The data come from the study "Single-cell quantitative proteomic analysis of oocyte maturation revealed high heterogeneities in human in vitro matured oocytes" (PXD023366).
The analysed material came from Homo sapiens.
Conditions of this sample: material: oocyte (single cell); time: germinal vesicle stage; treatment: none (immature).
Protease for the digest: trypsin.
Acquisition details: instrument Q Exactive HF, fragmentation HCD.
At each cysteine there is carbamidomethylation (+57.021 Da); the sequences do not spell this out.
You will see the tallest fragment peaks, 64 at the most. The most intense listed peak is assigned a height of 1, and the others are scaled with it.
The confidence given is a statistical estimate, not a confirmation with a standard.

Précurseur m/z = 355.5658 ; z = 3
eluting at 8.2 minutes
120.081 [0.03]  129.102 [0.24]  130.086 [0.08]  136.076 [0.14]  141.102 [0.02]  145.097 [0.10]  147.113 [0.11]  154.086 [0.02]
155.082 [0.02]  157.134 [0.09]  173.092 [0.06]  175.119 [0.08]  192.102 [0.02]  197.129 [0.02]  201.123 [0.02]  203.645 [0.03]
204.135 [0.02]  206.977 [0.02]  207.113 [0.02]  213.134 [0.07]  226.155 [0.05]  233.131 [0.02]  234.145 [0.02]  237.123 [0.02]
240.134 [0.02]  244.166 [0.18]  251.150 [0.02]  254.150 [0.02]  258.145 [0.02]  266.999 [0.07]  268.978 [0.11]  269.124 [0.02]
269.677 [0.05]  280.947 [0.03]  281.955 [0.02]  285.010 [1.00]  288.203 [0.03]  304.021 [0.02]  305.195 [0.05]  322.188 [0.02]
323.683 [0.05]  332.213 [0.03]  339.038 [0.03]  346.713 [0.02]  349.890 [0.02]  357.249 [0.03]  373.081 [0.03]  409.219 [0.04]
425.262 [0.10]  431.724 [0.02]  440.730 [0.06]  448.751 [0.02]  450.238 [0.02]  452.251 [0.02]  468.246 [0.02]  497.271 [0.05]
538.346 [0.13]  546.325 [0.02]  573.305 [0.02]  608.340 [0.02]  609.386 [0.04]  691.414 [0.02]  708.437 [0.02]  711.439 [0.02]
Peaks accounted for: [(129.102, "b2 2+"), (244.166, "y2"), (147.113, "y1"), (130.086, "y1-NH3"), (226.155, "b4 2+"), (357.249, "y3"), (711.439, "y7"), (349.890, "precursor-NH3 3+"), (691.414, "b7-NH3"), (708.437, "b7")]
Possible sequences:
* KKPPGSLLPK (confidence 0.99)
Chemical formula: C50H89N13O12; Mass error: +0.2 ppm; Intensity explained: 20%; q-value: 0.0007; Measured neutral mass: 1063.676 Da